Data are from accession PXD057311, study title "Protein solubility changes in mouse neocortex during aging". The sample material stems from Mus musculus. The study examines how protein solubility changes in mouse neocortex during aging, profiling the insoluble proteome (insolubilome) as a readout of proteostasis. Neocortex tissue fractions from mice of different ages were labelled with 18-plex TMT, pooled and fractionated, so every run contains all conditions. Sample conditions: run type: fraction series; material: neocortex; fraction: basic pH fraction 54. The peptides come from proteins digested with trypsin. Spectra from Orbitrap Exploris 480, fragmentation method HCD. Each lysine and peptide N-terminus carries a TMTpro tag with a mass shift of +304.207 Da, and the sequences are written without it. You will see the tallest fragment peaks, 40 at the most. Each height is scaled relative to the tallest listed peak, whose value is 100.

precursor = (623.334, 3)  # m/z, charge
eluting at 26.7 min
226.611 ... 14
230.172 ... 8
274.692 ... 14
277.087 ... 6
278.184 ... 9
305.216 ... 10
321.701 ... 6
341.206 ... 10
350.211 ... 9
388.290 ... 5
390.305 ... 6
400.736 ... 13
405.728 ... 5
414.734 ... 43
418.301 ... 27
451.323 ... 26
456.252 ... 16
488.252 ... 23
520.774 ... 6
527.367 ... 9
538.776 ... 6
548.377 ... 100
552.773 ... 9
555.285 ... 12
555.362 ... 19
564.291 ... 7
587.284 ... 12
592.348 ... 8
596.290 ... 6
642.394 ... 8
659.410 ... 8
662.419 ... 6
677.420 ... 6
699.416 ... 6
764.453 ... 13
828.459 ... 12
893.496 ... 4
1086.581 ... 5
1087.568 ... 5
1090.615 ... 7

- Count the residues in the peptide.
  Number of residues: 11.

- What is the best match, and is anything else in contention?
  LHSGEM(ox)ESEPK
Reliability: 99%

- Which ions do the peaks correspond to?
  451.323	y1 +K
548.377	y2 +P
274.692	y2²⁺
677.420	y3 +E
764.453	y4 +S
893.496	y5 +E
520.774	y6²⁺ +M(ox)
418.301	b1 +L
555.362	b2 +H
278.184	b2²⁺
642.394	b3 +S
321.701	b3²⁺
699.416	b4 +G
350.211	b4²⁺
828.459	b5 +E
414.734	b5²⁺
488.252	b6²⁺ +M(ox)
552.773	b7²⁺ +E
596.290	b8²⁺ +S
659.410	y3-H2O
341.206	b4-H2O²⁺
405.728	b5-H2O²⁺
587.284	b8-H2O²⁺
390.305	a1
527.367	a2
277.087	internal EM(ox)
305.216	whole tag

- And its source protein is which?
  Vascular cell adhesion protein 1 (Vcam1, P29533), residues 487 to 497.